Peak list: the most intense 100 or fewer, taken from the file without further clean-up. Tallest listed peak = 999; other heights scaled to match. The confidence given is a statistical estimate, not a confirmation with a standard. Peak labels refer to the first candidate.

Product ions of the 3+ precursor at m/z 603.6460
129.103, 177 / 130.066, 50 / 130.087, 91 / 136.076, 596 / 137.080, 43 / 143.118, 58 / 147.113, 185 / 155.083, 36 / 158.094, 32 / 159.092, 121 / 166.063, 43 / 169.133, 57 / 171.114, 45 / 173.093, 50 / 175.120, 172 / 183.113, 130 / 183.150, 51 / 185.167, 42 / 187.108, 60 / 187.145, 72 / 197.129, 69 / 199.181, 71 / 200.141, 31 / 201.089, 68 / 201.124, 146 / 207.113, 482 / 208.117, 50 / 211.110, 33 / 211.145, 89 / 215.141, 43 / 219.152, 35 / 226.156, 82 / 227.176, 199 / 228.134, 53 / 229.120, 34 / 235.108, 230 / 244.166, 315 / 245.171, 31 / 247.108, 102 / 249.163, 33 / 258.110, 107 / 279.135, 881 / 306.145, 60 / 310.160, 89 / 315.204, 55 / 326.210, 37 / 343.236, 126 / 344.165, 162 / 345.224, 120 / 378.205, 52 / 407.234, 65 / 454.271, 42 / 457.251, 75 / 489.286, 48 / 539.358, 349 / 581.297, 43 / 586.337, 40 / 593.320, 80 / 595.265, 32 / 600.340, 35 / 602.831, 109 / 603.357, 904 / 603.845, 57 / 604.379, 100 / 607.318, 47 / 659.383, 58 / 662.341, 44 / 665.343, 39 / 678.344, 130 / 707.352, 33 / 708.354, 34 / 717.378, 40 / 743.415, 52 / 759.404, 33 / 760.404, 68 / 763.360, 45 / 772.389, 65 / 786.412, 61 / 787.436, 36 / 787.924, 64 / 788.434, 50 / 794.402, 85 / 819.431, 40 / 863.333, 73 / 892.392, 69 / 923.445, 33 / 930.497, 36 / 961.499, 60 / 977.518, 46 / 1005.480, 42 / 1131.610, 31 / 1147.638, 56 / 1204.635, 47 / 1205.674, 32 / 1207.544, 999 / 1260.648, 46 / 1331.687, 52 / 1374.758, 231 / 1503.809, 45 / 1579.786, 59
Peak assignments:
147.11 y1 +K
244.17 y2 +P
315.20 y3 +A
977.52 y9
1147.64 y11 +GL
1374.76 y14 +GLG
1503.81 y15 +E
787.92 y16^2 +A
235.11 b2 +AY
306.15 b3 +A
129.10 y1-H2O
130.09 y1-NH3
226.16 y2-H2O
581.30 b12-H2O^2
207.11 a2
228.13 int(GLG)
258.11 int(AEG)
136.08 imm Y
137.08 imm Y 13C
208.12 a2 13C
245.17 y2 13C
Sequences that fit:
- AYAEGLGGLN[-17.0265]HIMIAAPK [moderate, 65%]
- another sequence or form [very weak, 35%]

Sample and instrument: The sample analysed here came from Sordaria macrospora. Experimental condition: material: mycelium; medium: Sordaria Westergaard's medium with 50 nM biotin and 40 mg/L arginine; time: 4 days growth; treatment: biotin boost 10 µM, 30 min; extract: biotin affinity purification (Strep-Tactin). Protease for the digest: trypsin. Mass spectrometer used: Q Exactive HF. Multiply charged fragments may be listed at their singly charged m/z, since the data were charge-deconvoluted.